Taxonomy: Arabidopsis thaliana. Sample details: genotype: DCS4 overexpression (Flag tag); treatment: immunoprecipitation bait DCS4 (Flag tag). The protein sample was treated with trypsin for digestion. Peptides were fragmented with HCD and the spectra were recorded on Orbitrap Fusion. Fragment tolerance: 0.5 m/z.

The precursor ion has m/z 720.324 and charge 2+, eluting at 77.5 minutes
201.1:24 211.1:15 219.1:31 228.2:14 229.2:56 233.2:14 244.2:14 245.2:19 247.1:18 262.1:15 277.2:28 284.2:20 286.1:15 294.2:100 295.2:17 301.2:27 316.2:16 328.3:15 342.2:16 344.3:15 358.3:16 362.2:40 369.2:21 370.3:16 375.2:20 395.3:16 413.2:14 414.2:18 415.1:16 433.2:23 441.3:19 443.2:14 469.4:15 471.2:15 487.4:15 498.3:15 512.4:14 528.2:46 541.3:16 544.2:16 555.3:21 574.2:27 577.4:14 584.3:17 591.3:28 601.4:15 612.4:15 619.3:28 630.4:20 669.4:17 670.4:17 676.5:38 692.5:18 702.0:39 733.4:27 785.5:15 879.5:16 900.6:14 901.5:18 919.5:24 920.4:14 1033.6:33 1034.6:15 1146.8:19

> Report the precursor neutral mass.
The m/z less the proton mass (1.00728), all multiplied by 2, is 1438.633 Da.

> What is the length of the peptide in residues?
Residues: 12.

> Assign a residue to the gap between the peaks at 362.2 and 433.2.
The difference is 71.0, which corresponds to alanine (A), residue mass 71.0.

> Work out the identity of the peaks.
294.2: y2+, 247.1: b2+, 362.2: b3+, 433.2: b4+, 619.3: b5+, 676.5: b6+, 733.4: b7+, 919.5: b8+, 1033.6: b9+, 277.2: y2-NH3+, 229.2: b2-H2O+, 344.3: b3-H2O+, 601.4: b5-H2O+, 901.5: b8-H2O+, 219.1: a2+, 591.3: a5+, 920.4: b8+ 13C, 1034.6: b9+ 13C

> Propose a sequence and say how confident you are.
* M[Oxidation]VDAWGGWNLFQ (confidence 0.99)

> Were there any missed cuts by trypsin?
Missed sites: 0.